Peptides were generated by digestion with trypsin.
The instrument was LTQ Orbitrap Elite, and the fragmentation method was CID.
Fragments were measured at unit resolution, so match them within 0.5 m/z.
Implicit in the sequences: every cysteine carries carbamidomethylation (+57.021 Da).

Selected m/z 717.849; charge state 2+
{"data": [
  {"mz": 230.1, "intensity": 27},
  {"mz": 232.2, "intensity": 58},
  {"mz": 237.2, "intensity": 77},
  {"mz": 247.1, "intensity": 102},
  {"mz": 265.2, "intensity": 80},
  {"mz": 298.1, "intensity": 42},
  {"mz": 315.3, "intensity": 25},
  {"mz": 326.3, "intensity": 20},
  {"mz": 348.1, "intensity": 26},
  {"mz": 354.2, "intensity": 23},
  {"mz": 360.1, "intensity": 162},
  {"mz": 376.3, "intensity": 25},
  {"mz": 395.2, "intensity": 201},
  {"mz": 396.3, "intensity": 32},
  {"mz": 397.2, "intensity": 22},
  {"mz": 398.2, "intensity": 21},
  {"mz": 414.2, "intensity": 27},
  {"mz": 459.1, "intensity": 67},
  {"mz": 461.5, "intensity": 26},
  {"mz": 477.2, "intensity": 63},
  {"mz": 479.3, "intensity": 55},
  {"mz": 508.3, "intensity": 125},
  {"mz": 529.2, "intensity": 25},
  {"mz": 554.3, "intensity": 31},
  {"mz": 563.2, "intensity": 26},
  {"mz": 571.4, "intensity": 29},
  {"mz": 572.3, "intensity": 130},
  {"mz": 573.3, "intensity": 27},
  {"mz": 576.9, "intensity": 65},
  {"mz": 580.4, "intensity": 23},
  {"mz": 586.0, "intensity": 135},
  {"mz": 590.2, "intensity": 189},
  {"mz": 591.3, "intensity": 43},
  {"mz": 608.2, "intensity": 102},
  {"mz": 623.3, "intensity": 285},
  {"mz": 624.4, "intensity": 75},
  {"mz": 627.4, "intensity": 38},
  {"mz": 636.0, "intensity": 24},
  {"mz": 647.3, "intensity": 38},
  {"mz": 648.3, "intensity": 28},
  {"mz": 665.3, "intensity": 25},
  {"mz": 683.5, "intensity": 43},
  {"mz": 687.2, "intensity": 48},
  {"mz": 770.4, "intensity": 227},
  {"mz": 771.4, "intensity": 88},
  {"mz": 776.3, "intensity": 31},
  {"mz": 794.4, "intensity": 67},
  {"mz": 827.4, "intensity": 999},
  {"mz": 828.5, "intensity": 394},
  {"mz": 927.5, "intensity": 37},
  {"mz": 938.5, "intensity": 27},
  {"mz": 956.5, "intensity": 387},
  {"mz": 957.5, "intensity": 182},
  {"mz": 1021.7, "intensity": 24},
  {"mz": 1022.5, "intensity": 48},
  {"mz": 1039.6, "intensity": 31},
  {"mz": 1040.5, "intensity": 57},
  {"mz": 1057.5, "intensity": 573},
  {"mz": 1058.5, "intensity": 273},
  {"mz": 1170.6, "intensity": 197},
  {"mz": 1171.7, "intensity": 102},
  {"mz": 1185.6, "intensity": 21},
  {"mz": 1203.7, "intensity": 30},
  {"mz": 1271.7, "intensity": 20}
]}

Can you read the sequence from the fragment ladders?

The precursor has m/z 717.849 and charge 2+, which gives a neutral mass of 1433.683 Da.

y ladder, starting at 19.018 for water plus a proton, read from the C-terminus:
y2 232.2: +213.2 = a gap, perhaps G + R, or N + V
y3 395.2: +163.0 = Y
y4 508.3: +113.1 = L/I
y5 623.3: +115.0 = D
y6 770.4: +147.1 = F
y7 827.4: +57.0 = G
y8 956.5: +129.1 = E
y9 1057.5: +101.0 = T
y10 1170.6: +113.1 = L/I
y11 1271.7: +101.1 = T
The last y ion falls 163.0 short of MH+, which corresponds to Y

b series, N-terminal end first, starting from the mass of a proton (1.007):
b2 265.2: +264.2 = a gap, perhaps T + Y
b4 479.3: +214.1 = a gap, perhaps D + V, or L/I + T
b5 608.2: +128.9 = E
b6 665.3: +57.1 = G
b8 927.5: +262.2 = a gap, perhaps D + F, or D + M(+15.99), or M + M, or V + Y
b9 1040.5: +113.0 = L/I
b10 1203.7: +163.2 = Y
From the final b ion to the full peptide (MH+, water subtracted): 213.0 = a gap, perhaps G + R, or N + V

Sequence with mass gaps: YTLTEGFDLY<213.2>. Any L could be I.

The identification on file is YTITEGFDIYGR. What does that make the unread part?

213.2: GR, 213.123 by calculation
Peptide mass: 1433.683 Da (calculated).

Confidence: 99%
Assignments: 232.2 y2, 237.2 a2, 247.1 b2-H2O, 265.2 b2, 360.1 b3-H2O, 395.2 y3, 396.3 y3 isotope, 414.2 y7++, 479.3 b4, 508.3 y4, 529.2 y9++, 580.4 a5, 586.0 y10++, 590.2 b5-H2O, 608.2 b5, 623.3 y5, 624.4 y5 isotope, 647.3 b6-H2O, 665.3 b6, 770.4 y6, 771.4 y6 isotope, 794.4 b7-H2O, 827.4 y7, 828.5 y7 isotope, 927.5 b8, 938.5 y8-H2O, 956.5 y8, 957.5 y8 isotope, 1022.5 b9-H2O, 1040.5 b9, 1057.5 y9, 1058.5 y9 isotope, 1170.6 y10, 1171.7 y10 isotope, 1185.6 b10-H2O, 1203.7 b10, 1271.7 y11